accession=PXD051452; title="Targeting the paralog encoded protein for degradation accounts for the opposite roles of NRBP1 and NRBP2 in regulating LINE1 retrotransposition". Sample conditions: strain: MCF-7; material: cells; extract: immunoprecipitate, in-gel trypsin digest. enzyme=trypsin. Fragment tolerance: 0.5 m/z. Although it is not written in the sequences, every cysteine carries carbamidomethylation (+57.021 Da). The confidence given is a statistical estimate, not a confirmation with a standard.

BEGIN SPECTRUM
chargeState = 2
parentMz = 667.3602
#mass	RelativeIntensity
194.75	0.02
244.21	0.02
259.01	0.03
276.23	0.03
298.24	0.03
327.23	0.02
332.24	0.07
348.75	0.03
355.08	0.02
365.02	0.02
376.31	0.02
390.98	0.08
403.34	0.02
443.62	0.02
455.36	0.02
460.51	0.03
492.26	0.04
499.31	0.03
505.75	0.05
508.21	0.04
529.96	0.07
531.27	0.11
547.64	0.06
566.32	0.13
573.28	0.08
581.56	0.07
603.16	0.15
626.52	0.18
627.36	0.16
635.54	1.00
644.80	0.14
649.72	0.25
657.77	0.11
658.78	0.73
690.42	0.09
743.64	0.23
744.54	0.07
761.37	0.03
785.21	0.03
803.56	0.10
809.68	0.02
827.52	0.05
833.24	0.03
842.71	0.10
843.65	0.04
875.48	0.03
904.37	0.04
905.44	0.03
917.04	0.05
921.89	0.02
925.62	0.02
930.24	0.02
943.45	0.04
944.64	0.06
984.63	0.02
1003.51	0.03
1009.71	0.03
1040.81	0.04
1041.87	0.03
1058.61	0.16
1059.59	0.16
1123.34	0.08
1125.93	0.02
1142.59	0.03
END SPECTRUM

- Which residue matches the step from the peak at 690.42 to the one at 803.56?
  Delta = 113.14; match: leucine or isoleucine (L/I) (residue mass 113.08).

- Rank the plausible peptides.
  {"M[Oxidation]QDTVVLAQGKK": 0.99}

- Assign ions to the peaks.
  {"259.01": "b2-17", "276.23": "b2", "332.24": "y3", "460.51": "y4", "492.26": "b4", "529.96": "y10^2", "531.27": "y5", "573.28": "b5-18", "626.52": "y6-18", "658.78": "prec-18^2", "690.42": "b6", "743.64": "y7", "744.54": "y7 M+1", "803.56": "b7", "842.71": "y8", "843.65": "y8 M+1", "925.62": "y9-18", "984.63": "b9-18", "1040.81": "y10-18", "1041.87": "y10-18 M+1", "1058.61": "y10"}